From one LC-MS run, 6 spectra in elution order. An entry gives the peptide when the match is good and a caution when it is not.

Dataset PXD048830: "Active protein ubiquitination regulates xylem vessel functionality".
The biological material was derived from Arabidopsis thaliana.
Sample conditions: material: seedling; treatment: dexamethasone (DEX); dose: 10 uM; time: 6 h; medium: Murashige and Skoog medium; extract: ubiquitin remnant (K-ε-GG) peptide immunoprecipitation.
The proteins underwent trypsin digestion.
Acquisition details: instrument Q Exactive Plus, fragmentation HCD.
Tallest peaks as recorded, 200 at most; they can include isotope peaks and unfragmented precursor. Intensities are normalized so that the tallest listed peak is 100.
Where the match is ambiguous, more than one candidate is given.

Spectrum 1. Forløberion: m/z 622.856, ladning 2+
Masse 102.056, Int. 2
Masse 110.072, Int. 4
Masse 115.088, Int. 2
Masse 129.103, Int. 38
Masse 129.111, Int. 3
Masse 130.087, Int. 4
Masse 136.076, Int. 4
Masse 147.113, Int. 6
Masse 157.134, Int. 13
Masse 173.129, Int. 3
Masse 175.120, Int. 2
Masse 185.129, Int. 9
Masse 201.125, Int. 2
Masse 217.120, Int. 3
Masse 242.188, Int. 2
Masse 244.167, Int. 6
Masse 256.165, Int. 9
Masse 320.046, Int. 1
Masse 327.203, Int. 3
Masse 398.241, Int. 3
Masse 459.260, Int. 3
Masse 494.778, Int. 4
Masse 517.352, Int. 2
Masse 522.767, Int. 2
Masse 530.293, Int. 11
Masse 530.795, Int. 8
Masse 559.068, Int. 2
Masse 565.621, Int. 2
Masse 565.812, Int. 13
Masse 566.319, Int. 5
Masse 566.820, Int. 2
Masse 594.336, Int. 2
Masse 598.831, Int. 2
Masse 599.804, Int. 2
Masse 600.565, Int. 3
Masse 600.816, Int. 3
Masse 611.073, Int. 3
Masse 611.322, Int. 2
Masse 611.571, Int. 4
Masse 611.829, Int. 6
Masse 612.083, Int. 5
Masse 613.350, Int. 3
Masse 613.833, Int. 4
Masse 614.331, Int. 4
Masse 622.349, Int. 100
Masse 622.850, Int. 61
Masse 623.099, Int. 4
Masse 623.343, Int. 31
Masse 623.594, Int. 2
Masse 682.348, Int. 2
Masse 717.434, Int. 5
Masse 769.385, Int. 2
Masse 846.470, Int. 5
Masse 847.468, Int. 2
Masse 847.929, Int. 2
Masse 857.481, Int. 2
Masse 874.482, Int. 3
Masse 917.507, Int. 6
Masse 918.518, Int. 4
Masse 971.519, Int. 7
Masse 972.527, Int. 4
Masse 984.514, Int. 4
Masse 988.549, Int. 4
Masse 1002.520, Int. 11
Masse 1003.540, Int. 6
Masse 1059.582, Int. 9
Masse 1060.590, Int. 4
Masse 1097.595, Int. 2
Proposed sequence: AIAAAEAEKK[GG]K via the M+1 peak
Match confidence: 0.60
Not ruled out: AIAAAEAEK[GG]KK via the M+1 peak 0.35
Positional isomers that this scan does not fully resolve.
Matched peaks (first sequence): imm. E = 102.06 | y1-H2O = 129.10 | y1-NH3 = 130.09 | y1 = 147.11 | a2 = 157.13 | b2 = 185.13 | b3 = 256.17 | b4 = 327.20 | b5 = 398.24 | y7++ = 459.26 | y8++ = 494.78 | y3 = 517.35 | y9++ = 530.29 | y9++ iso1 = 530.80 | p-H2O++ = 613.35 | p-NH3++ = 613.83 | p-NH3++ iso1 = 614.33 | y5 = 717.43 | y6 = 846.47 | y6 iso1 = 847.47 | y7 = 917.51 | y7 iso1 = 918.52 | y8-NH3 = 971.52 | y8-NH3 iso1 = 972.53 | y8 = 988.55 | y9 = 1059.58 | y9 iso1 = 1060.59 | b10 = 1097.60

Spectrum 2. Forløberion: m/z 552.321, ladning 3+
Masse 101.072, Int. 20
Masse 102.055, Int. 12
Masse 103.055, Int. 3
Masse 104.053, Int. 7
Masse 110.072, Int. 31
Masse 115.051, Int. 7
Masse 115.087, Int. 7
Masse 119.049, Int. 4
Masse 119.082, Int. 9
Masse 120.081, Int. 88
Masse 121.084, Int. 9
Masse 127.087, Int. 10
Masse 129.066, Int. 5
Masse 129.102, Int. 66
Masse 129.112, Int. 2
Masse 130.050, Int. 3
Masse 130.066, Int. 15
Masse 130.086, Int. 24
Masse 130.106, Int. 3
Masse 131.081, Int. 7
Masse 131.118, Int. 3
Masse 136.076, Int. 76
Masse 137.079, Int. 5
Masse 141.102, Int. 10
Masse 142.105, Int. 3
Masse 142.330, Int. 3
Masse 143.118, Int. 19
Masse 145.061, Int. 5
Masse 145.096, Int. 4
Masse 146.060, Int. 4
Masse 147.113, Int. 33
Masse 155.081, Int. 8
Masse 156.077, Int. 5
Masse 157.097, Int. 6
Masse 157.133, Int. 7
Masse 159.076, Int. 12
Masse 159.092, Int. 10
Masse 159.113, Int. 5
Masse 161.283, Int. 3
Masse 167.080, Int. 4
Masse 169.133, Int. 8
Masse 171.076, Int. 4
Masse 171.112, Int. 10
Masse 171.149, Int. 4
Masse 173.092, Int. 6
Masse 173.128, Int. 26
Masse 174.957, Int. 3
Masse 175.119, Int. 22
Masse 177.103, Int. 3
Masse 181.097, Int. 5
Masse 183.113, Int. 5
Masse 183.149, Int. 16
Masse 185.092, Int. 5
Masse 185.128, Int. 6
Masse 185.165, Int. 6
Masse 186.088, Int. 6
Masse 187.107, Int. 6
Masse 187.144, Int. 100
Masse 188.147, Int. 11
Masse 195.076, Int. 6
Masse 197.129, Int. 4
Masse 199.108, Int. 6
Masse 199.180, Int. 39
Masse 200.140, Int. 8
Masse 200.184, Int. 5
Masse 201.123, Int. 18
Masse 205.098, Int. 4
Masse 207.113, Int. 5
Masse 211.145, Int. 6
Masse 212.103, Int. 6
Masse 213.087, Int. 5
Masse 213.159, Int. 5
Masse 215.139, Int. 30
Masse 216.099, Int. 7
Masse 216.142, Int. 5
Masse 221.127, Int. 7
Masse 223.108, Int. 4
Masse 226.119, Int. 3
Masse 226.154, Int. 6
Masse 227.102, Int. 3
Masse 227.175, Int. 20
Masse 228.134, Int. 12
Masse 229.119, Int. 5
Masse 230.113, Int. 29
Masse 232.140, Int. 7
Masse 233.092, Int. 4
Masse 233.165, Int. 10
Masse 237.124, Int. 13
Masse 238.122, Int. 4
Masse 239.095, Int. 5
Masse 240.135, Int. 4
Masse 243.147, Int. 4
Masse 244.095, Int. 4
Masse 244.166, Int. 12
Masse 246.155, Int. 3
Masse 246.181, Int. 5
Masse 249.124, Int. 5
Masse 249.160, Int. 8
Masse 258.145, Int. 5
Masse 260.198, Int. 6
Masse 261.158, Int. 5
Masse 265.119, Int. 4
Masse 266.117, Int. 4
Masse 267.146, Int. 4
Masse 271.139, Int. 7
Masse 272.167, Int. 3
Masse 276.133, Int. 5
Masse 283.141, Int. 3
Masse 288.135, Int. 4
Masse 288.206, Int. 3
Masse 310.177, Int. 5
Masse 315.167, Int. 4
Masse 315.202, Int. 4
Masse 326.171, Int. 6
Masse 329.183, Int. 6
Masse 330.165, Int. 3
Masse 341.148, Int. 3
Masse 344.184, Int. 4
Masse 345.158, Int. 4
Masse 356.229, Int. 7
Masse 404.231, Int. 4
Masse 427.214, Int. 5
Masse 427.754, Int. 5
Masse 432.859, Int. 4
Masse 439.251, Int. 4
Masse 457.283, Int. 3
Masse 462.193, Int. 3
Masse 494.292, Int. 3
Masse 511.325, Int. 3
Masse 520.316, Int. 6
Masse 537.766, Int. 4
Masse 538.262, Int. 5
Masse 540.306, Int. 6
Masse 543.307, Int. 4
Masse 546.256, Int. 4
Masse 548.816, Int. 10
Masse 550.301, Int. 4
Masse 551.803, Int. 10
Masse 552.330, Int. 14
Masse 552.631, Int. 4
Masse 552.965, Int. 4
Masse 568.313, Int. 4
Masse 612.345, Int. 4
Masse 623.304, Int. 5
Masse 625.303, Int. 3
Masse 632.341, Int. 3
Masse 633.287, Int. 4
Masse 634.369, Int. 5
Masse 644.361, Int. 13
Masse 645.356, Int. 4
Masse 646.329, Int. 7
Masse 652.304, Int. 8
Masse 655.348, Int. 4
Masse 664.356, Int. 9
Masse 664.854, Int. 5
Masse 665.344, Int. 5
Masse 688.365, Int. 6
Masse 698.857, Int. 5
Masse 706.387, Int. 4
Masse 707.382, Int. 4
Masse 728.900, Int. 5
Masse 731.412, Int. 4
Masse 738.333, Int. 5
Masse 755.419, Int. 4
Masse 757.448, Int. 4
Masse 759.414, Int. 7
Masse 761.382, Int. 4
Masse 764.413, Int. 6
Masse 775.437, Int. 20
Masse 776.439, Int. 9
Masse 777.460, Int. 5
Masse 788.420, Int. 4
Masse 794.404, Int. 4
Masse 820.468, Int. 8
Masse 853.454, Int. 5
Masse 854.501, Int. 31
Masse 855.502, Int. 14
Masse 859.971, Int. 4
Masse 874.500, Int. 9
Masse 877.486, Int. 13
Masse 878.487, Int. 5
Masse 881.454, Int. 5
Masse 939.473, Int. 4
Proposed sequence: TLETIK[GG]PISLEAPK via the M+1 peak
Match confidence: 0.85
Not ruled out: none in contention
PTMs: a diglycine remnant of ubiquitin on K6
Matched peaks: imm. E = 102.06 | y1-H2O = 129.10 | y1-NH3 = 130.09 | y1 = 147.11 | a2 = 187.14 | a2 iso1 = 188.15 | b2-H2O = 197.13 | b2 = 215.14 | b2 iso1 = 216.14 | y2-H2O = 226.15 | y2 = 244.17 | y3 = 315.20 | b3-H2O = 326.17 | internal-SLE = 330.17 | b3 = 344.18 | b4-H2O = 427.21 | y8++ = 427.75 | b5-H2O = 540.31 | y9++ = 548.82 | y6 = 644.36 | y7 = 757.45 | y8 = 854.50 | y8 iso1 = 855.50

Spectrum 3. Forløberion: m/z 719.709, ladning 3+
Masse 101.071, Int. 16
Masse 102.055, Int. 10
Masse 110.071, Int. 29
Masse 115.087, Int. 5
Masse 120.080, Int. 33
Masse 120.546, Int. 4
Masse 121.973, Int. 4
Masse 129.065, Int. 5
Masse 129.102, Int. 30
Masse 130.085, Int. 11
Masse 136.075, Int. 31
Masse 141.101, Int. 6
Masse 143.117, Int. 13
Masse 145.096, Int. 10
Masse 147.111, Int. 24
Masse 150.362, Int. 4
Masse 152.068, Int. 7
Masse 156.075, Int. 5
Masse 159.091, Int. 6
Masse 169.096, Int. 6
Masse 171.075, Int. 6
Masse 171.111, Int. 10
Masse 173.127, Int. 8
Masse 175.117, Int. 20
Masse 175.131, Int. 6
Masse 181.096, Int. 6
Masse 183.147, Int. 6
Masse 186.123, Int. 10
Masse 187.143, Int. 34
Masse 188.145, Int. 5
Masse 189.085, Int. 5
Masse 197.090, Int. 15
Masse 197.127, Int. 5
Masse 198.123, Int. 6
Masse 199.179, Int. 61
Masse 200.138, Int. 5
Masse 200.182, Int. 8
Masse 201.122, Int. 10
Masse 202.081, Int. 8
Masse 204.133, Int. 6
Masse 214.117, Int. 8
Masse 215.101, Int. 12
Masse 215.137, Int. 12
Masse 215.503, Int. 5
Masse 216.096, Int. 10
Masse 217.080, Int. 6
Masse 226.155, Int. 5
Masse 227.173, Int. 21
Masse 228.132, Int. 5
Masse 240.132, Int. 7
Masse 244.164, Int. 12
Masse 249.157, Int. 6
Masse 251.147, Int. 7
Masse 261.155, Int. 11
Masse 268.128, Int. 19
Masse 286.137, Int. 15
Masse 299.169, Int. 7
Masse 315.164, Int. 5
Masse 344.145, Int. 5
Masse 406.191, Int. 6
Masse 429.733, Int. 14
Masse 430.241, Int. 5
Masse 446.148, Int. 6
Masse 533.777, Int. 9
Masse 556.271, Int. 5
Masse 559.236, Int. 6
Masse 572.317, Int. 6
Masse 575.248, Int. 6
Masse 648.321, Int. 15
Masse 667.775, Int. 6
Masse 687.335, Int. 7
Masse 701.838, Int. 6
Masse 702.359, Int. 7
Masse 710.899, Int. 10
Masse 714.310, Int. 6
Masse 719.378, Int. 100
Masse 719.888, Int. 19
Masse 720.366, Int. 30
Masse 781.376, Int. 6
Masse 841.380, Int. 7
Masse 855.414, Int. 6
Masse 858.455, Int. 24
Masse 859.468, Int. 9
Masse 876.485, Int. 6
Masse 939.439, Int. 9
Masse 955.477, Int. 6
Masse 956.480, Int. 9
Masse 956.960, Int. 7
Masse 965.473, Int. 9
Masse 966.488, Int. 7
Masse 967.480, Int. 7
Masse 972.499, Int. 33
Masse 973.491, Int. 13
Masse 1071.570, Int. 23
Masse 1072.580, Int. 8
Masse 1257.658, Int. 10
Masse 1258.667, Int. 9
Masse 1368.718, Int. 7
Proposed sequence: IINSDEVQSVVNPIK[GG]DGSK via the M+1 peak
Match confidence: 0.75
Not ruled out: IIN[Deamidated]SDEVQSVVNPIK[GG]DGSK 0.10
The 1 Da shift has two readings: isotope or deamidation.
Matched peaks (first sequence): imm. Q = 101.07 | imm. E = 102.06 | y1-H2O = 129.10 | y1-NH3 = 130.09 | y1 = 147.11 | a2 = 199.18 | a2 iso1 = 200.18 | b2 = 227.17 | internal-INS = 315.16 | internal-DEV = 344.15 | y4 = 406.19 | y7++ = 429.73 | internal-NSDE = 446.15 | y5 = 648.32 | y7 = 858.46 | y8-NH3 = 955.48 | y17-H2O++ = 956.48 | y17-NH3++ = 956.96 | y17++ = 965.47 | y8 = 972.50 | y9 = 1071.57 | y9 iso1 = 1072.58 | y11 = 1257.66 | y11 iso1 = 1258.67 | y12-NH3 = 1368.72

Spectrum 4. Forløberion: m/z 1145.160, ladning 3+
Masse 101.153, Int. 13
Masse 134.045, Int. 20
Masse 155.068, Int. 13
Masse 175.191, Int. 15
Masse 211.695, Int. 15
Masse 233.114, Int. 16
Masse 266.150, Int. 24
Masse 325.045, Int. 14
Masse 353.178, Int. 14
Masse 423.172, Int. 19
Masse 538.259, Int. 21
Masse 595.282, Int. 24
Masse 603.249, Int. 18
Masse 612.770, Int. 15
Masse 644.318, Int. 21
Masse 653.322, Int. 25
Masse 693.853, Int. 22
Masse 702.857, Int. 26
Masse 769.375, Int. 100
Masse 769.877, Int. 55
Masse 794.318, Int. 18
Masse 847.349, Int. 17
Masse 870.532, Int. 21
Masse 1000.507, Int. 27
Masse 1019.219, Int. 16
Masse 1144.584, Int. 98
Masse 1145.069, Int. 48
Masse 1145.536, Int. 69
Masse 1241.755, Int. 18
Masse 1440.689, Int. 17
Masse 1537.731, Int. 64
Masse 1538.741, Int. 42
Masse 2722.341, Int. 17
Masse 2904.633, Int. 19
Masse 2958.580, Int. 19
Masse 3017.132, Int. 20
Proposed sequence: MYQGAGGEAGGPGASGMDDDAPPASGGAGPK[GG]IEEVD via the M+1 peak
Match confidence: 0.60
Not ruled out: none in contention
Matched peaks: y1 = 134.05 | y2 = 233.11 | internal-APP = 266.15 | b3 = 423.17 | y15++ = 769.38 | y15++ iso1 = 769.88 | b8 = 794.32 | b9-H2O = 847.35 | y8 = 1000.51 | y14 = 1440.69 | y15 = 1537.73 | y15 iso1 = 1538.74

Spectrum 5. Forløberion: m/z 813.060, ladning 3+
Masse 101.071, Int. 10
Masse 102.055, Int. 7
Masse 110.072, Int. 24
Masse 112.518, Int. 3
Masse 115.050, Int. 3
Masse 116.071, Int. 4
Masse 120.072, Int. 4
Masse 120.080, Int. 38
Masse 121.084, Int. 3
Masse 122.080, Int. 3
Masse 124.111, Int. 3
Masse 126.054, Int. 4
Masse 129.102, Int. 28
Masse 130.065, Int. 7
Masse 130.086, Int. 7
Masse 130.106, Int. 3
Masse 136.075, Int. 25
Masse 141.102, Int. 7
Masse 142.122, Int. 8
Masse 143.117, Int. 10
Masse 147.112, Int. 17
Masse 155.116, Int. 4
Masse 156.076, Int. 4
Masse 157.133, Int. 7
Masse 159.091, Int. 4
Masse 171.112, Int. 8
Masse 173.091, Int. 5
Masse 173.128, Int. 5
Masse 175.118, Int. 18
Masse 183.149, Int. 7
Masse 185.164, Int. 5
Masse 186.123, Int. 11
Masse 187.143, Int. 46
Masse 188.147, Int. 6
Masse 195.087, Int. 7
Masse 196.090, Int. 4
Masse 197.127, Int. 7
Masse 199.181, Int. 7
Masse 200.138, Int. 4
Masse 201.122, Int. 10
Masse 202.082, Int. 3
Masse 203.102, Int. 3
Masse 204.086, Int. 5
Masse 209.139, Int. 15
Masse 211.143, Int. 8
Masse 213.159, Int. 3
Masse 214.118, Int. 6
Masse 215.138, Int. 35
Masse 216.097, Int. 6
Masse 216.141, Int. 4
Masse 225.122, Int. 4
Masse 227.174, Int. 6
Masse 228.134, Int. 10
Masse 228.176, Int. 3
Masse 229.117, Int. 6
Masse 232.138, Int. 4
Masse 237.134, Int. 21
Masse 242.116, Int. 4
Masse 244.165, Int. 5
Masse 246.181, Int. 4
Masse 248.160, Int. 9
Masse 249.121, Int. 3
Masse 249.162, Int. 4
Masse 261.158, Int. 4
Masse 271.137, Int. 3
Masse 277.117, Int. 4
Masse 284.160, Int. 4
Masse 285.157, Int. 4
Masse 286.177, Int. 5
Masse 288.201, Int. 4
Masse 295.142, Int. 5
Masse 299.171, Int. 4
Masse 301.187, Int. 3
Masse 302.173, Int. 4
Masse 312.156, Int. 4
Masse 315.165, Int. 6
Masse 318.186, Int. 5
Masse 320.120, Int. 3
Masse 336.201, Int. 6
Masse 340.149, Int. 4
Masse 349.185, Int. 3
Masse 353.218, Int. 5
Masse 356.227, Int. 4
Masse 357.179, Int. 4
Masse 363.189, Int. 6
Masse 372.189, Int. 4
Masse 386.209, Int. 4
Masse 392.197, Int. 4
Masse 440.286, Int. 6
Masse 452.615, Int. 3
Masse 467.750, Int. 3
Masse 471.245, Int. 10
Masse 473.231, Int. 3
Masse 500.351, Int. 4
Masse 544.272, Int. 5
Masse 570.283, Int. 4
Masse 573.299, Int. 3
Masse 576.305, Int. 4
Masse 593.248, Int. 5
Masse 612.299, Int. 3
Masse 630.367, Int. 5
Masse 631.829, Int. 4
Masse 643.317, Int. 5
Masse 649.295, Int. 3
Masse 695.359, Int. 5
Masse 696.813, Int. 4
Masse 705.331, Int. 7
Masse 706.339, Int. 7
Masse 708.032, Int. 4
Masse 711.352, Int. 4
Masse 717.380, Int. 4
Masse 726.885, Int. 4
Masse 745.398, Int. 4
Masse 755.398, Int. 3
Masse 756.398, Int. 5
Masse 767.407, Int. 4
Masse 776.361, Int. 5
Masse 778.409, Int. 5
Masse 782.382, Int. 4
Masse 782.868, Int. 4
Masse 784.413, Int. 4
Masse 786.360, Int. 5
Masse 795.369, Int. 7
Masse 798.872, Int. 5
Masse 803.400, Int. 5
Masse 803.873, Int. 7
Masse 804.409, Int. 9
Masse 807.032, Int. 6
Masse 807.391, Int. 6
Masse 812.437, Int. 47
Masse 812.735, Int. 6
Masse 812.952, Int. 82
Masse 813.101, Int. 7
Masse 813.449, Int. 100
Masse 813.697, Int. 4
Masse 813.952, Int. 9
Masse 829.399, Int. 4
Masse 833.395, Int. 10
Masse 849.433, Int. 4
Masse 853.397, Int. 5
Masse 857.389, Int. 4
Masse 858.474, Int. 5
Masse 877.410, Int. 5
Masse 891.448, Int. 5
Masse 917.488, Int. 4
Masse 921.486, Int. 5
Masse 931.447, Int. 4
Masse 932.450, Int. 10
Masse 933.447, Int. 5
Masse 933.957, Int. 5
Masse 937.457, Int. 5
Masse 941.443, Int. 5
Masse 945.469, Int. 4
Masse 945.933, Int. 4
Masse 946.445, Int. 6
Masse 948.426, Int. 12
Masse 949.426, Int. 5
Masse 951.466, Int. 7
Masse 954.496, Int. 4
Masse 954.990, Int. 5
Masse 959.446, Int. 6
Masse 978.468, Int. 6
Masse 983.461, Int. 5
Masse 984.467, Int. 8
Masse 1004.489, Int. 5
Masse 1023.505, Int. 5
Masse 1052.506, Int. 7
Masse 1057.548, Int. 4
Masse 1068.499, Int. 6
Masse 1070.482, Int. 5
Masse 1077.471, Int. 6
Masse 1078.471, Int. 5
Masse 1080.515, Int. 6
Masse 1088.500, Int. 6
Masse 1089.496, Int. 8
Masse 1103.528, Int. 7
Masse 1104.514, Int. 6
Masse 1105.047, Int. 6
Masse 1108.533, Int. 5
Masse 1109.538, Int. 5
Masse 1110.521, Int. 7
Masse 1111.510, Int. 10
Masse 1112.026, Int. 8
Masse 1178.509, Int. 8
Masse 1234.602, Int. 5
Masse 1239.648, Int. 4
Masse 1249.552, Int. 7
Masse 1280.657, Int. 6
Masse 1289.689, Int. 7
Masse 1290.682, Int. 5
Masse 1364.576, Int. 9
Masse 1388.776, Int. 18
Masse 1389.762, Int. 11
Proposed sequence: ITSMLNAVK[GG]DATEDGANEVDTK via the M+1 peak
Match confidence: 0.98
Not ruled out: none in contention
PTMs: a diglycine remnant of ubiquitin on K9
Matched peaks: imm. E = 102.06 | y2-NH3++ = 116.07 | y1-H2O = 129.10 | y1-NH3 = 130.09 | y1-H2O iso1 = 130.11 | y1 = 147.11 | y3-H2O++ = 173.09 | a2 = 187.14 | a2 iso1 = 188.15 | b2-H2O = 197.13 | b2 = 215.14 | b2 iso1 = 216.14 | y2 = 248.16 | y2 iso1 = 249.16 | b3-H2O = 284.16 | internal-NAV = 285.16 | internal-LNA = 299.17 | b3 = 302.17 | y3 = 363.19 | b6-NH3 = 643.32 | y6 = 705.33 | y6 iso1 = 706.34 | y14++ = 803.87 | y8 = 833.40 | y15++ = 853.40 | y17++ = 945.93 | y9 = 948.43 | y9 iso1 = 949.43 | y10 = 1077.47 | y10 iso1 = 1078.47 | y20++ = 1111.51 | y11 = 1178.51 | y12 = 1249.55 | y13 = 1364.58

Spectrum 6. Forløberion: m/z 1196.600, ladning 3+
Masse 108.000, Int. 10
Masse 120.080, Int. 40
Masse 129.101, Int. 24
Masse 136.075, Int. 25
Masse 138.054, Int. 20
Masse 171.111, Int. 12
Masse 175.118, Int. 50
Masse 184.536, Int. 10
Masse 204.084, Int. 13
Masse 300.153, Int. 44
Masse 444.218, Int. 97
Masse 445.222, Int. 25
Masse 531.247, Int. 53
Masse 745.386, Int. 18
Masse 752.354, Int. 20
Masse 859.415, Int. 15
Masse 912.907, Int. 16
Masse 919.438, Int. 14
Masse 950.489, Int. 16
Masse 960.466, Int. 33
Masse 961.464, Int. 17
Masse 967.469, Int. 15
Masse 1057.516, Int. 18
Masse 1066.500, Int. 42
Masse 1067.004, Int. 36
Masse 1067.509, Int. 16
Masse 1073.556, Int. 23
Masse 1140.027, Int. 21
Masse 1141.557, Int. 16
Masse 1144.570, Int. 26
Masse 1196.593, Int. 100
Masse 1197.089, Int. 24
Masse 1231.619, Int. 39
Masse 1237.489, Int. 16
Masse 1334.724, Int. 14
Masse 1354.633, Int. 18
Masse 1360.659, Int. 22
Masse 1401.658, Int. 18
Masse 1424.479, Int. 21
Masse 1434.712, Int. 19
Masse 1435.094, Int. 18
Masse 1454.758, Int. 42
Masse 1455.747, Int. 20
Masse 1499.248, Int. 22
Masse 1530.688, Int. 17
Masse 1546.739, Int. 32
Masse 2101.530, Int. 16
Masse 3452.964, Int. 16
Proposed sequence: IFK[GG]TTSGTPFLFPTTGTGAWESALTNTLSPGDR via the M+2 peak
Match confidence: 0.90
Not ruled out: none in contention
PTMs: a diglycine remnant of ubiquitin on K3
Matched peaks: imm. F = 120.08 | y1 = 175.12 | internal-PTT = 300.15 | y4 = 444.22 | y4 iso1 = 445.22 | y5 = 531.25 | y7 = 745.39 | y8 = 859.42 | b8 = 950.49 | y9 = 960.47 | y9 iso1 = 961.46 | y19++ = 967.47 | y21++ = 1066.50 | y21++ iso1 = 1067.00 | y21++ iso2 = 1067.51 | y10 = 1073.56 | y12 = 1231.62 | y13 = 1360.66 | b12 = 1454.76 | y14 = 1546.74